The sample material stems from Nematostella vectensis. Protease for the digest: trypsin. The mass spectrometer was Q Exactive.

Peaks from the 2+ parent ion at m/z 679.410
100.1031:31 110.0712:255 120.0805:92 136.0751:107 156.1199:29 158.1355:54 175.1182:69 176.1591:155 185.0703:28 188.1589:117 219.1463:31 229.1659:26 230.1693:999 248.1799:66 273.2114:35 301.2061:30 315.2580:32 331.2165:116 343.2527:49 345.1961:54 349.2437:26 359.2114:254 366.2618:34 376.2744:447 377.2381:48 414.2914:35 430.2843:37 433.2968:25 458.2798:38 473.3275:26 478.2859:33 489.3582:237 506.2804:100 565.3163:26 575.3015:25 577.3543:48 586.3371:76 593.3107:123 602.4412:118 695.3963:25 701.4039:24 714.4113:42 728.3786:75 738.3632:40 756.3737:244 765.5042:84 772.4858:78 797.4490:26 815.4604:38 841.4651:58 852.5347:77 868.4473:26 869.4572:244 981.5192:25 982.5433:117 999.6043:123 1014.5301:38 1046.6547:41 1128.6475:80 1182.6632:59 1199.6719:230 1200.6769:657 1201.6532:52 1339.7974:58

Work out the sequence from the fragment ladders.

The uncharged mass of the precursor at m/z 679.410 (2+) is 1356.805 Da.

Take water plus a proton (19.018) as the start and read the y series from the C-terminus:
y1 376.2744: +357.2566 = K(+229.16)
y2 489.3582: +113.0838 = L/I
y3 602.4412: +113.0830 = L/I
y4 765.5042: +163.0630 = Y
y5 852.5347: +87.0305 = S
y6 999.6043: +147.0696 = F
What is left from the last y ion to MH+: 358.21 = E with the terminal +229.16

We read the b series from the N-terminus, starting from a proton (1.007):
b1 359.2114: +358.2041 = E with the terminal +229.16
b2 506.2804: +147.0690 = F
b3 593.3107: +87.0303 = S
b4 756.3737: +163.0630 = Y
b5 869.4572: +113.0835 = L/I
b6 982.5433: +113.0861 = L/I
Going from the last b ion to the whole peptide (MH+ minus water): 357.26 = K(+229.16)

Calculated mass 1356.806 Da; matched peptide (+229.16)-EFSYIIK(+229.16). The ladders do not distinguish L from I.

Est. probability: 99%
Annotation: 120.0805: imm F | 136.0751: imm Y | 230.1693: cleaved tag | 331.2165: a1+ | 359.2114: b1+ | 376.2744: y1+ | 478.2859: a2+ | 489.3582: y2+ | 506.2804: b2+ | 565.3163: a3+ | 575.3015: b3-H2O+ | 593.3107: b3+ | 602.4412: y3+ | 728.3786: a4+ | 738.3632: b4-H2O+ | 756.3737: b4+ | 765.5042: y4+ | 841.4651: a5+ | 852.5347: y5+ | 869.4572: b5+ | 982.5433: b6+ | 999.6043: y6+